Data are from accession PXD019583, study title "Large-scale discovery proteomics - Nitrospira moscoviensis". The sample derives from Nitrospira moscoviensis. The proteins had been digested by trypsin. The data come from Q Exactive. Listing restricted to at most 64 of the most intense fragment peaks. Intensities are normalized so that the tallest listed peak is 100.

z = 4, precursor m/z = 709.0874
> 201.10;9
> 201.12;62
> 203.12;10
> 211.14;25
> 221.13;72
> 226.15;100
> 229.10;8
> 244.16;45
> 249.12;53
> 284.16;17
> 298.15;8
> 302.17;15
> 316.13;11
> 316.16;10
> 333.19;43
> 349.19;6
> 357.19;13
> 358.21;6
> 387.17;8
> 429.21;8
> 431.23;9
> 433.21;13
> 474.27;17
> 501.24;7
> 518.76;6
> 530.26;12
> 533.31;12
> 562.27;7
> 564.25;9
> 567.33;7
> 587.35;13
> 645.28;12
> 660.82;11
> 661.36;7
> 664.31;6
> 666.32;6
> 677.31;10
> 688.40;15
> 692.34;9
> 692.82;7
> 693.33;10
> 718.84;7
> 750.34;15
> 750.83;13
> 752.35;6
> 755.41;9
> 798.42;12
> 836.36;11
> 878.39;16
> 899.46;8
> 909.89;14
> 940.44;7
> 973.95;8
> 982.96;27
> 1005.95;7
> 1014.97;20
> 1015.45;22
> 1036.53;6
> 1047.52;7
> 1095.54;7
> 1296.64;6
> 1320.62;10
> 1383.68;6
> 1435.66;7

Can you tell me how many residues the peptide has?
Length: 25 residues.

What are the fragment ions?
{"b2": 201.12, "b3-H2O": 284.16, "b3": 302.17, "y2-NH3": 316.16, "y2": 333.19, "internal MPK": 357.19, "internal PIF": 358.21, "b4-H2O": 431.23, "internal IFGD": 433.21, "y8++": 518.76, "internal PIFGD": 530.26, "y4": 533.31, "b5-H2O": 562.27, "internal PIFGDN(+0.98)": 645.28, "y12-CH4SO++": 660.82, "y5": 661.36, "y11++": 664.31, "y12++": 692.82, "y12++ 13C": 693.33, "y13++": 750.34, "y6": 798.42, "y15++": 836.36, "y7": 899.46, "y16++": 909.89, "y18-CH4SO++": 982.96, "y18-H2O++": 1005.95, "y18++": 1014.97, "y8": 1036.53, "y13-CH4SO": 1435.66}

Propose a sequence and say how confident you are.
TVTFMPKPIFGDN(+0.98)GSGM(+15.99)HTHQSIWK
Estimated probability: 98%

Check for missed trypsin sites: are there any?
There are none.

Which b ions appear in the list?
b2 and b3.

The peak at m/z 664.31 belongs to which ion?
Ion y11++ is the peak at m/z 664.31: the last 11 residues (SGMHTHQSIWK), charge 2+.

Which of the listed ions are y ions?
y2, y4, y5, y6, y7, y8, y11, y12, y13, y15, y16 and y18.